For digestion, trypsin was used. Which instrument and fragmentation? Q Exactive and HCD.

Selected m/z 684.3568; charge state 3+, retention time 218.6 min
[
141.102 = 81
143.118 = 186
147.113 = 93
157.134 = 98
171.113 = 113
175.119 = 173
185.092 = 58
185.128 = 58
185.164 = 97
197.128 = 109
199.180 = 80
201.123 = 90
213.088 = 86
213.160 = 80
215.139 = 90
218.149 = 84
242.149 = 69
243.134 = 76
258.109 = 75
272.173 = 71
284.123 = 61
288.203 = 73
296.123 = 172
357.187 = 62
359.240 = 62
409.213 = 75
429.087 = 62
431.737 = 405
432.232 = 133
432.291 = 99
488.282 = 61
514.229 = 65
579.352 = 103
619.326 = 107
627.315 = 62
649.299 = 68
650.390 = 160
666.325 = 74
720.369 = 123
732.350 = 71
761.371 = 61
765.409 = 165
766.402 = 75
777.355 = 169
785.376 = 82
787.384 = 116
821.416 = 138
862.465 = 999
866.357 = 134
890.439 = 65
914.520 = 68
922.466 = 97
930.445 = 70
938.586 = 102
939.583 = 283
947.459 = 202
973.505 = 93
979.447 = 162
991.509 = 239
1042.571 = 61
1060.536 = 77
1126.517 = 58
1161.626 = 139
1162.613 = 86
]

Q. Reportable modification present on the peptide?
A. None to report.

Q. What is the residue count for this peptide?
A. Length: 18 residues.

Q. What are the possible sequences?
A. LWGYEQLGIEPDAFTLAK
Confidence: 99%

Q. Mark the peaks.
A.
147.113  y1
218.149  y2
579.352  y5
650.390  y6
765.409  y7
862.465  y8
431.737  y8^2+
991.509  y9
766.402  y14^2+
357.187  b3
649.299  b5
777.355  b6
890.439  b7
947.459  b8
1060.536  b9
201.123  y2-17
973.505  y9-18
272.173  a2
143.118  LG-28 internal
157.134  LA-28 internal
171.113  LG internal
185.092  PD-28 internal
185.128  LA internal
197.128  TL-18 internal
213.088  PD internal
215.139  TL internal
242.149  QL internal
243.134  IE internal
258.109  EQ internal
284.123  PDA internal

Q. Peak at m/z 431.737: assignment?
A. m/z 431.737 corresponds to y8^2+, i.e. the last 8 residues (PDAFTLAK), charge 2+.

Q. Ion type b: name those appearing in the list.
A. b3, b5, b6, b7, b8 and b9.

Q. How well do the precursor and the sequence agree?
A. The calculated value is m/z 684.3543, and the resulting error is +3.6 ppm.